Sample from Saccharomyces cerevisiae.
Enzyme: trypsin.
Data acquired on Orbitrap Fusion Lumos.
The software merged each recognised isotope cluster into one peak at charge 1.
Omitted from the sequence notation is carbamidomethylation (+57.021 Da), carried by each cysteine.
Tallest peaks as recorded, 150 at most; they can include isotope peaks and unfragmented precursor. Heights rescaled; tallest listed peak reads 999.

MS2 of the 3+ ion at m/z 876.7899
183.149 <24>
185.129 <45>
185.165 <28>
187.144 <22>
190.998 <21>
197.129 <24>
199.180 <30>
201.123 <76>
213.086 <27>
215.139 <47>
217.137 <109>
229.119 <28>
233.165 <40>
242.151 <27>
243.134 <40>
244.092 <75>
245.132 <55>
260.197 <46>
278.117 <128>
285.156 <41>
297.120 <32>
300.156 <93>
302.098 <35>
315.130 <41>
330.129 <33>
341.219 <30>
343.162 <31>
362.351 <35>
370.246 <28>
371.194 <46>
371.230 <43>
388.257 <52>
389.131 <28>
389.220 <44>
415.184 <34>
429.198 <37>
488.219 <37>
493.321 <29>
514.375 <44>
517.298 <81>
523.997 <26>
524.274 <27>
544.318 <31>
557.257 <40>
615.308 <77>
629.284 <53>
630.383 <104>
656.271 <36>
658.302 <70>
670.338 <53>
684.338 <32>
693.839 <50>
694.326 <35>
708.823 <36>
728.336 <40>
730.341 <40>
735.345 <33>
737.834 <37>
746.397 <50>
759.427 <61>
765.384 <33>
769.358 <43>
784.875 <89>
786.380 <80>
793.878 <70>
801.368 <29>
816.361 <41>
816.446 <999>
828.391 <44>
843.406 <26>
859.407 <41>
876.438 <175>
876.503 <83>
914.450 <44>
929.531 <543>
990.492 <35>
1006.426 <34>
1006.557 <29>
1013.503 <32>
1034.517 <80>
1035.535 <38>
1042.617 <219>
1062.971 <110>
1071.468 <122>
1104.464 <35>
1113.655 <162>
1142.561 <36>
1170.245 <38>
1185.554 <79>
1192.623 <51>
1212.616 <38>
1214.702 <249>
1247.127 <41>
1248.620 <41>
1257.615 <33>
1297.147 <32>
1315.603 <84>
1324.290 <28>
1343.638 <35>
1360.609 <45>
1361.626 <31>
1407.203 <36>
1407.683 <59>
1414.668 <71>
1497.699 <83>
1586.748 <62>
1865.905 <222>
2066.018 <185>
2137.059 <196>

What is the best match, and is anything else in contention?
- LMNEANLGDKNDVTAILGELEQIK (confidence 0.99)

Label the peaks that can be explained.
internal AI at 185.129, internal VT at 201.123, internal EL-CO at 215.139, a2 at 217.137, internal QI at 242.151, internal EL at 243.134, internal NE at 244.092, b2 at 245.132, y2 at 260.197, internal NLG at 285.156, internal NEA-H2O at 297.120, internal LGE at 300.156, internal NEA at 315.130, y3-H2O at 370.246, internal LEQ at 371.194, y3-NH3 at 371.230, y3 at 388.257, internal GELE at 429.198, b4 at 488.219, y4 at 517.298, y5 at 630.383, b6-NH3 at 656.271, b12++ at 658.302, y6 at 759.427, b7-NH3 at 769.358, b15-H2O++ at 784.875, b7 at 786.380, b15++ at 793.878, y7 at 816.446, b8 at 843.406, y8 at 929.531, y9 at 1042.617, y10 at 1113.655, y22++ at 1192.623, y11 at 1214.702, b12 at 1315.603, b13 at 1414.668, b14-H2O at 1497.699, b15 at 1586.748

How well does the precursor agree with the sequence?
The theoretical value, m/z 876.7898, yields a relative error of +0.1 ppm.

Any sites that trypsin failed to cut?
missed=1; after K10.

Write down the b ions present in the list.
b2, b4, b7, b8, b12, b13 and b15.

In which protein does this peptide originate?
Heat shock transcription factor (HSF1, P10961), residues 332 to 355.